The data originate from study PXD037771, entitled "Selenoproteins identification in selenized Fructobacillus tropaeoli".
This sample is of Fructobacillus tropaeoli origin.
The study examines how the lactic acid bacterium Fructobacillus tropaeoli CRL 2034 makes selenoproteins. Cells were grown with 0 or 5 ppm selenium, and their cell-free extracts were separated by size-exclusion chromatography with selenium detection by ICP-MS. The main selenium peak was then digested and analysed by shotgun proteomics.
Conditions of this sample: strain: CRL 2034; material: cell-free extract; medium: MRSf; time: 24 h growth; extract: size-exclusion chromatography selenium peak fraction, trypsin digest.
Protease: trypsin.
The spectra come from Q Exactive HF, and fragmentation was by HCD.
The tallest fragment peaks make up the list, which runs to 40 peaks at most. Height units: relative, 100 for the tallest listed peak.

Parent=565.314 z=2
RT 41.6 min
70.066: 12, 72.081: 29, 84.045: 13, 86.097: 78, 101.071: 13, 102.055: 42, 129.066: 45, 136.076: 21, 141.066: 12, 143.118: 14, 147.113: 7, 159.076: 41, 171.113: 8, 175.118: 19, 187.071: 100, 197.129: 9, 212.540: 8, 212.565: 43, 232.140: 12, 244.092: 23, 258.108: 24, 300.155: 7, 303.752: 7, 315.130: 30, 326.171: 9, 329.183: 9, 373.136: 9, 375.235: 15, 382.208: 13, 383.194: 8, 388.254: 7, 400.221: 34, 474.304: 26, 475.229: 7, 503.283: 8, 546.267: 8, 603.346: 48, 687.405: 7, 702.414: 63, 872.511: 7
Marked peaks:
175.12	y1+ +R
375.24	y3+ +TV
474.30	y4+ +V
603.35	y5+ +E
702.41	y6+ +V
129.07	b2+ +AG
258.11	b3+ +E
315.13	b4+ +G
101.07	a2+
143.12	internal-GI-CO
159.08	internal-GE-CO
171.11	internal-GI
187.07	internal-GE
244.09	internal-GEG
300.16	internal-EGI
72.08	immonium V
84.05	immonium E-H2O
86.10	immonium L/I
102.06	immonium E
Proposed peptide: AGEGIVEVTVR (prob. 99%)
Formula: C48H84N14O17
Calculated mass: 1128.6139 Da
Bond coverage: 8 of 10
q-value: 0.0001
From protein: Proline--tRNA ligase (proS, A0ABM9MRV8)
Order not fixed by the main ion series: A1-G2, T9-V10